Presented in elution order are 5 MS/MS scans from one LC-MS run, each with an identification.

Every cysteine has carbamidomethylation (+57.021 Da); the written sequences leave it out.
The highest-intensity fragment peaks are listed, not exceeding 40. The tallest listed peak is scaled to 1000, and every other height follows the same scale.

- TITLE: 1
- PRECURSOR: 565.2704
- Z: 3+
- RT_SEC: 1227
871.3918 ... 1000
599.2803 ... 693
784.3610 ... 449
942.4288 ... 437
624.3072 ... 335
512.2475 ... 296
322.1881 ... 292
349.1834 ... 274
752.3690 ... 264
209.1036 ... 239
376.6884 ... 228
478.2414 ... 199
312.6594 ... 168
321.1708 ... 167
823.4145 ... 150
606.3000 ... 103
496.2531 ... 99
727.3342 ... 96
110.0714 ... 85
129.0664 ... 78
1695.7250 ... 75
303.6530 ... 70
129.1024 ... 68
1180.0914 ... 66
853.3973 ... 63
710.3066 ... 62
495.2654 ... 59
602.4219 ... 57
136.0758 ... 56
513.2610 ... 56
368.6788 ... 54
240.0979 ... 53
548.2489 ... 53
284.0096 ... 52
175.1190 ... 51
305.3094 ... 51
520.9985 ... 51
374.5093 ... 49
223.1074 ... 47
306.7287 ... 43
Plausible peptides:
  AHLSSQQASGQSYSSR | high, 99%
Calculated mass: 1692.7816 Da
Precursor mass error: +4.6 ppm
Bond coverage: 12 of 15
Taxon: Homo sapiens
Order not shown by the fragments: A1-H2
Annotation:
ion	m/z
immonium H	110.0714
immonium Y	136.0758
y1	175.1190
b2	209.1036
b6-H2O^2+	303.6530
b6^2+	312.6594
b3	322.1881
y3	349.1834
b7^2+	376.6884
b5-H2O	478.2414
b5	496.2531
y4	512.2475
y5	599.2803
b6-H2O	606.3000
b6	624.3072
y6-NH3	710.3066
y6	727.3342
b7	752.3690
y7	784.3610
b8	823.4145
y8	871.3918
y9	942.4288

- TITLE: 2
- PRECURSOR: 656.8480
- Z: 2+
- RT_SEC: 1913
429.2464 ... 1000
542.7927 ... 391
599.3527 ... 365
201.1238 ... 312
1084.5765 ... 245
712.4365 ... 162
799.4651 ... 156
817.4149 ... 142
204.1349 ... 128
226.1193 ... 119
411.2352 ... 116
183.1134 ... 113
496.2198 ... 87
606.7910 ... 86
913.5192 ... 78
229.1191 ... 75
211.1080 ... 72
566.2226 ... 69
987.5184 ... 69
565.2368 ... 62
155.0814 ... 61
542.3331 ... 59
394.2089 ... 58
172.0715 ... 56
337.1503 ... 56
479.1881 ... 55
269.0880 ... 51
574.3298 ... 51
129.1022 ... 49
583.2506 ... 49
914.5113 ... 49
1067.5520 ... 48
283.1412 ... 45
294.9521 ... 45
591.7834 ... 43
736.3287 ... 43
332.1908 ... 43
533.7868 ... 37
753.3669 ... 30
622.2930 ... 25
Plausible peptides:
  EVGNNSLGLPQGK | high, 99%
Calculated mass: 1311.6783 Da
Precursor mass error: +2.4 ppm
Bond coverage: 9 of 12
Taxon: Homo sapiens
Order not shown by the fragments: E1-V2, G3-N4, G12-K13
Annotation:
ion	m/z
y1-H2O	129.1022
int GN	172.0715
a2	201.1238
y2	204.1349
b2-H2O	211.1080
int PQ	226.1193
b2	229.1191
int PQG	283.1412
y3	332.1908
y4-H2O	411.2352
y4	429.2464
b5-H2O	496.2198
y11-H2O^2+	533.7868
y5	542.3331
y11^2+	542.7927
b6-H2O	583.2506
y6	599.3527
y7	712.4365
y8	799.4651
y9	913.5192
y11-NH3	1067.5520
y11	1084.5765

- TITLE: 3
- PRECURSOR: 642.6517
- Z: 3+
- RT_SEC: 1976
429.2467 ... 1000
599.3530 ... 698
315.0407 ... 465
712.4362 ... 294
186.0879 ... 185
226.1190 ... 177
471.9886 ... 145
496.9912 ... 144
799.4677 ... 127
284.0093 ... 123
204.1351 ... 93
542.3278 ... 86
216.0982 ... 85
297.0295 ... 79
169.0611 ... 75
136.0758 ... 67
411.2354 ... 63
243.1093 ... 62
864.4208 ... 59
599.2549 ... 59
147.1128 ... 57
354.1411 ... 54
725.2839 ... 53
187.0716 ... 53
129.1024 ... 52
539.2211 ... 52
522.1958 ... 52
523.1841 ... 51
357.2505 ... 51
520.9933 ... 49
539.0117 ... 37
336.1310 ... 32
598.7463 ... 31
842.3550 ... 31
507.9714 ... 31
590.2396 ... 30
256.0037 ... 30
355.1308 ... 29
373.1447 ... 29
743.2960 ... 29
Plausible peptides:
  GQGQGEGEVGNNSLGLPQGK | high, 99%
Calculated mass: 1924.9239 Da
Precursor mass error: +4.9 ppm
Bond coverage: 10 of 19
Taxon: Homo sapiens
Order not shown by the fragments: G1-Q2, Q4-E8, V9-N12, P17-Q18
Annotation:
ion	m/z
y1-H2O	129.1024
y1	147.1128
b2-NH3	169.0611
b2	186.0879
int GE	187.0716
y2	204.1351
int PQ	226.1190
b3	243.1093
b4-NH3	354.1411
int GNNS	373.1447
y4-H2O	411.2354
y4	429.2467
b6-H2O	539.2211
y5	542.3278
y6	599.3530
y7	712.4362
b8-H2O	725.2839
b8	743.2960
y8	799.4677

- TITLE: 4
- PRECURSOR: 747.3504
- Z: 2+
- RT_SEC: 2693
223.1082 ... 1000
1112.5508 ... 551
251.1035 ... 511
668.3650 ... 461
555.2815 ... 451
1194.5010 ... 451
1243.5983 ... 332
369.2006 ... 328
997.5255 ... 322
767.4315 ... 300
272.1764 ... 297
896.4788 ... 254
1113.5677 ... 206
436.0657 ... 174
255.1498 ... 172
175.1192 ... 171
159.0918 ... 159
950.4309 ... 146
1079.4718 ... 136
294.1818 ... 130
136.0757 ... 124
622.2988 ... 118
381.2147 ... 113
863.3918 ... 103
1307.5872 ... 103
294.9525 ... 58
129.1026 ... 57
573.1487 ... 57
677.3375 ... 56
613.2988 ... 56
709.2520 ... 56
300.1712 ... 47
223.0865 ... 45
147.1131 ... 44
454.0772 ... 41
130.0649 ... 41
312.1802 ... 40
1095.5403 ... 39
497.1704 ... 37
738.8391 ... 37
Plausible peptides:
  SYMDTEVLWGHR | high, 99%
Calculated mass: 1492.6769 Da
Precursor mass error: +6.3 ppm
Bond coverage: 10 of 11
Taxon: Homo sapiens
Order not shown by the fragments: S1-Y2
Annotation:
ion	m/z
immonium Y	136.0757
immonium W	159.0918
y1	175.1192
a2	223.1082
b2	251.1035
int LW-CO	272.1764
int LW	300.1712
y2	312.1802
y3	369.2006
b4	497.1704
y4	555.2815
y10-H2O^2+	613.2988
y10^2+	622.2988
y5	668.3650
b6-H2O	709.2520
precursor-NH3^2+	738.8391
y6	767.4315
y7	896.4788
y8	997.5255
y9-NH3	1095.5403
y9	1112.5508
y10	1243.5983

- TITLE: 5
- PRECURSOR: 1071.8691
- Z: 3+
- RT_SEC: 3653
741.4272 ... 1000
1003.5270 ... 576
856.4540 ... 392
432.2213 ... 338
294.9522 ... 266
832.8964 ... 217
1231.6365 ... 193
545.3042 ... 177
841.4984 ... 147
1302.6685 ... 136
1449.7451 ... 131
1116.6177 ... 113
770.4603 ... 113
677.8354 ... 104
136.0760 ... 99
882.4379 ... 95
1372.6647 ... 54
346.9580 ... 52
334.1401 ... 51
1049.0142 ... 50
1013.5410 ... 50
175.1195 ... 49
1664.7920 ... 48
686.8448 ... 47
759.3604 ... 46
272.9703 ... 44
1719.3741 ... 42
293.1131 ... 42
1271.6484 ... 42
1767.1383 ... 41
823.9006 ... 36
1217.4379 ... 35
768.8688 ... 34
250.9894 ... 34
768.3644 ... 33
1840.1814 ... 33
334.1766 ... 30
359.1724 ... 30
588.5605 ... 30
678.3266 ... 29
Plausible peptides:
  [Acetyl]-IKTVGMVAGDEETYEVFADLFDPVIQER | fairly high, 90%
Calculated mass: 3212.5587 Da
Precursor mass error: +8.3 ppm
Bond coverage: 11 of 27
Taxon: Homo sapiens
Order not shown by the fragments: I1-Y14, E15-V16, P23-V24, Q26-E27
Annotation:
ion	m/z
immonium Y	136.0760
y1	175.1195
int YE	293.1131
int FAD	334.1401
y3	432.2213
y4	545.3042
b13-H2O^2+	678.3266
y6	741.4272
b14^2+	768.8688
y7	856.4540
y8	1003.5270
y9	1116.6177
y10	1231.6365
y11	1302.6685
y12	1449.7451

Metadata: The sample was prepared from Homo sapiens. Peptide fragmentation: HCD.